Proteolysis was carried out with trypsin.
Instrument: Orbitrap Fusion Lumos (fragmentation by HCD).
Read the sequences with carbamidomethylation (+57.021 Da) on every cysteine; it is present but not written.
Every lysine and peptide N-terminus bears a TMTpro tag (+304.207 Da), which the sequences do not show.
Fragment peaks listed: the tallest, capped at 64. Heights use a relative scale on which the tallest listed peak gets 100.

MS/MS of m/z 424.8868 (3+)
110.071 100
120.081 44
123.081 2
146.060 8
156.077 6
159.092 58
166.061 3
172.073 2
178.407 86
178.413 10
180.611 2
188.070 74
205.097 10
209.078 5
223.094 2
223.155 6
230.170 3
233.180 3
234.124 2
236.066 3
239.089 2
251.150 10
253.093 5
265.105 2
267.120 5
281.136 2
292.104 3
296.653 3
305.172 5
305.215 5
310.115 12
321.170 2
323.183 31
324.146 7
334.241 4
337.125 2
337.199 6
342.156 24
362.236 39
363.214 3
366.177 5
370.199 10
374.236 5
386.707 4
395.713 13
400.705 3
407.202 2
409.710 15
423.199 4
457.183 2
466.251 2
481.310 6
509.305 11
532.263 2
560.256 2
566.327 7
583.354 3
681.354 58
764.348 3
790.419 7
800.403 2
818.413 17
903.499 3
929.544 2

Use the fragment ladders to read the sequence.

With a charge of 3+, the precursor at m/z 424.8868 amounts to 1271.639 Da as a neutral molecule.

y series | from C-terminus | start H2O + H+ (19.018):
y1 205.097: +186.079 = W
y2 342.156: +137.059 = H
y 764.348: +422.192 = a stretch of undetermined residues
Remainder from the last y ion to MH+: 508.30 = tentatively F + G, after taking off the terminal +304.21, order unknown

b ions, from the N-terminus, starting at a proton (1.007):
b1 362.236: +361.229 = G with the terminal +304.21
b2 509.305: +147.069 = F
b3 566.327: +57.022 = G
b4 681.354: +115.027 = D
b5 818.413: +137.059 = H
MH+ minus water minus the last b ion: 436.22 = a stretch of undetermined residues

From b 818.413, y 342.156 and the neutral mass: 113.08 = L/I

The peptide GFGDHIHW is the match, with a theoretical mass of 1271.637 Da. Telling L from I takes more than these masses.

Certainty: 99%
Peak assignments: immonium H (110.071); b(4) (681.354); immonium W (159.092); immonium F (120.081); b(1) (362.236); y(2) (342.156); b(5) (818.413); b(5) 2+ (409.710); internal GDH (310.115); b(2) (509.305); y(1) (205.097); internal HI (251.150); a(5) (790.419); y(2)-H2O (324.146); b(3) (566.327); internal HI-CO (223.155); a(2) (481.310); internal DH (253.093); internal DHI (366.177); tag ion (305.215); a(1) (334.241); internal GDHI (423.199); y(4) 2+ (296.653); b(5)-H2O 2+ (400.705); y(6) (764.348); b(5)-H2O (800.403); internal FGDH (457.183); b(6) 2+ (466.251)